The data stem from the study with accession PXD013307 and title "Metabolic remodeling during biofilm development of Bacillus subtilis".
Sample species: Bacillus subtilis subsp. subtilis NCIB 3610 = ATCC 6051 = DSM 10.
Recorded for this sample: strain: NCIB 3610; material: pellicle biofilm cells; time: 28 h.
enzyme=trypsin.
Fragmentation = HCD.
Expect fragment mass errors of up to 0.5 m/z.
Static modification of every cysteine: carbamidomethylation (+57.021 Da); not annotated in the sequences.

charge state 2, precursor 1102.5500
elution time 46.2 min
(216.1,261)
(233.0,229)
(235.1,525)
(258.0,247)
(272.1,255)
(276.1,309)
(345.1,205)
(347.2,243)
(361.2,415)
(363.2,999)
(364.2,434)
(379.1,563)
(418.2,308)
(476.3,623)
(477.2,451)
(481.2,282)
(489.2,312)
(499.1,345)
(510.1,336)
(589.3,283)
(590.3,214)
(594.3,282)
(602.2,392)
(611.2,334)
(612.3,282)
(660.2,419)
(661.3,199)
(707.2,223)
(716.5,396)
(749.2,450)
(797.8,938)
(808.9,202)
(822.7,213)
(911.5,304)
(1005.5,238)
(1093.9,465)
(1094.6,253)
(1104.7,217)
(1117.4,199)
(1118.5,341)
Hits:
  YSQMTPHELNTEIALLSEK (prob. 99%)
PTMs: none | Calculated monoisotopic mass: 2203.0831 Da | Precursor mass error: +1.1 ppm | Explained intensity: 43% | Backbone bonds with an ion: 10 of 18 | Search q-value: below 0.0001 | Taxon: Bacillus subtilis | Order not fixed by the main ion series: Y1-Q3, H7-L9, N10-I13, E18-K19
Matched peaks: 233.0 [b2-18] | 258.0 [y2-18] | 276.1 [y2] | 345.1 [y3-18] | 361.2 [b3-18] | 363.2 [y3] | 379.1 [b3] | 476.3 [y4] | 510.1 [b4] | 589.3 [y5] | 594.3 [b5-17] | 611.2 [b5] | 660.2 [y6] | 661.3 [y6 iso1] | 749.2 [y13^2+] | 1117.4 [y10]